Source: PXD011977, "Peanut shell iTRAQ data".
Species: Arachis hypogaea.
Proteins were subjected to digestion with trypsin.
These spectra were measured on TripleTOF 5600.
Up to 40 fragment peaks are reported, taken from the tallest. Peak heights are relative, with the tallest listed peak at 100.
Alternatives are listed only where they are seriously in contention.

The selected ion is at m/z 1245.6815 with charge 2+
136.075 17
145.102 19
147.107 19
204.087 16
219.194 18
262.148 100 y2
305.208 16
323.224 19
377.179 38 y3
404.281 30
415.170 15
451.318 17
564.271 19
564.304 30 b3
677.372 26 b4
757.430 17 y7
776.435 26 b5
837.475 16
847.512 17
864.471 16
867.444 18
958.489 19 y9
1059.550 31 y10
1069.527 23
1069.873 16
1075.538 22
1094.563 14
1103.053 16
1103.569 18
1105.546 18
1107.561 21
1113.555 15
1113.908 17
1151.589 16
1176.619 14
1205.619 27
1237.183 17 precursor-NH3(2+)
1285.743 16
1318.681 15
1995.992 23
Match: [iTRAQ8plex]-SGDLVAVQMILTSNPLAVN[Deamidated]SR [65%]
Observed mass: 2489.348 Da